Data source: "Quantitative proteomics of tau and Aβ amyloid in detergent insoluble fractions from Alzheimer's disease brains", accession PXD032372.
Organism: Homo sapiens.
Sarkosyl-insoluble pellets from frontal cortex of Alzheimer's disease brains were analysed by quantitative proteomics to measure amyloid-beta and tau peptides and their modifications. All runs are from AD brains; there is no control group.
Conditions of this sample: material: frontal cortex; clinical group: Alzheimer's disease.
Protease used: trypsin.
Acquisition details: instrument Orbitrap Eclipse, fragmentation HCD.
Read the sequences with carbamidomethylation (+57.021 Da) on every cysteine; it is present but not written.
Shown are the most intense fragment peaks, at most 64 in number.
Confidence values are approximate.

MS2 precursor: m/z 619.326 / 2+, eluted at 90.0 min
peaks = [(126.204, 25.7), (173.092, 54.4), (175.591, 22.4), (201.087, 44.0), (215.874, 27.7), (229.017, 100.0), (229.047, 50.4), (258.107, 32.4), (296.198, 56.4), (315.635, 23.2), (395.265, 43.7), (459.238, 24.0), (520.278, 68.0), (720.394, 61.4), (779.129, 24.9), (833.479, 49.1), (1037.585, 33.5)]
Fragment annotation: 173.092 is a2+; 201.087 is b2+; 258.107 is b3+; 520.278 is y4+; 720.394 is y6+; 833.479 is y7+; 1037.585 is y9+
Best candidate: AEGFISLPEFK
Certainty: 99%
Modifications: none | Elemental formula: C59H88N12O17 | Explained intensity: 46% | Cleavages seen: 5 of 10 | Taxon: Homo sapiens